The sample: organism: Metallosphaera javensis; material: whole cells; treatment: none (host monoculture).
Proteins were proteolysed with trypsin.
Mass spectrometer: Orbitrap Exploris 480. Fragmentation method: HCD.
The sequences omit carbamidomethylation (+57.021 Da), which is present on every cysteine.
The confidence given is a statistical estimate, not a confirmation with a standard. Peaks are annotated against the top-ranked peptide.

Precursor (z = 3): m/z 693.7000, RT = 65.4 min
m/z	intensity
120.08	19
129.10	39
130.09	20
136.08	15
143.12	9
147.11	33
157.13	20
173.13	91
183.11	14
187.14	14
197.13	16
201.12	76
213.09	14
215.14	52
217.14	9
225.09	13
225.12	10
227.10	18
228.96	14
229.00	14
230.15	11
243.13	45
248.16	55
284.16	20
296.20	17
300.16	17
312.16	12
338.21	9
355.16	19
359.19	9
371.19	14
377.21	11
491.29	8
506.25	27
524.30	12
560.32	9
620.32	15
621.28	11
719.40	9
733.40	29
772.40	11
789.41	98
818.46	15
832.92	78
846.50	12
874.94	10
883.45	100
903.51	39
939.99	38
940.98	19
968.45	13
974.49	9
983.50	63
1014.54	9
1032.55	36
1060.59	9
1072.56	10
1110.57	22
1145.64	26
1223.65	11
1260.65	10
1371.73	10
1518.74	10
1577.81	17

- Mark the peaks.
  120.08 [immonium F]; 129.10 [y1-H2O]; 130.09 [y1-NH3]; 147.11 [y1]; 173.13 [a2]; 183.11 [b2-H2O]; 187.14 [internal IT-CO]; 197.13 [internal IT-H2O]; 201.12 [b2]; 215.14 [internal IT]; 227.10 [internal PE]; 230.15 [y2-H2O]; 248.16 [y2]; 296.20 [b3-H2O]; 359.19 [y3-H2O]; 371.19 [internal EQI]; 377.21 [y3]; 506.25 [y4]; 621.28 [y5]; 789.41 [y13++]; 832.92 [y14++]; 874.94 [y15-NH3++]; 883.45 [y15++]; 939.99 [y16++]; 968.45 [y8]; 974.49 [y17-H2O++]; 983.50 [y17++]; 1110.57 [y9]; 1223.65 [y10]; 1577.81 [y13]

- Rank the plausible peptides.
  ISITSPEQIK[Methyl]SFLDEETK
Match confidence: very likely

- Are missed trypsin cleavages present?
  No.